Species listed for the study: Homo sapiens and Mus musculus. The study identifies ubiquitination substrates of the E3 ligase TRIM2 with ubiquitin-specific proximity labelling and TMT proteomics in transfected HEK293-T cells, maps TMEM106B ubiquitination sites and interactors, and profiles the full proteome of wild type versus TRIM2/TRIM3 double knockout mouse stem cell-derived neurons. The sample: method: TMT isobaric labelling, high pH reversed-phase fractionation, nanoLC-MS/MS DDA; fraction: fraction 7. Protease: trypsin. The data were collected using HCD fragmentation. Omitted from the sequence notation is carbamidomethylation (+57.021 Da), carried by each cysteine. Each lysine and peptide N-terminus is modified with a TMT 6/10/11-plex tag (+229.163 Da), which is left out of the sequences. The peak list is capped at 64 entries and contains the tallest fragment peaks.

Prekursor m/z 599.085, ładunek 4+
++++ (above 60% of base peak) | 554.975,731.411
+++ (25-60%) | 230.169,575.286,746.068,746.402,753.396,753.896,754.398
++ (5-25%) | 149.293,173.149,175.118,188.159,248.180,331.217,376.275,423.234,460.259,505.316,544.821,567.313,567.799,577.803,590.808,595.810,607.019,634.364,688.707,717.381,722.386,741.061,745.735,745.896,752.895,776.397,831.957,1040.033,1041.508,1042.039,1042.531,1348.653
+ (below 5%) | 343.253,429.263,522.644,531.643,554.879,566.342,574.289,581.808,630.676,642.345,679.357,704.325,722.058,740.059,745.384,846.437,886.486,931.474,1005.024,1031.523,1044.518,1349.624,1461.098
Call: TEDEKEKDPEEK [confident, 99%]
Calculated monoisotopic mass: 2392.3145 Da
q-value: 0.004
Observed mass: 2392.311 Da
Residues whose order the peaks leave open: K5-E6
Matched peaks: 376.275 (y1), 505.316 (y2), 634.364 (y3), 731.411 (y4), 846.437 (y5), 607.019 (y9+++), 331.217 (b1), 460.259 (b2), 575.286 (b3), 704.325 (b4), 595.810 (b6++), 831.957 (b8++), 554.975 (b8+++), 230.169 (whole tag)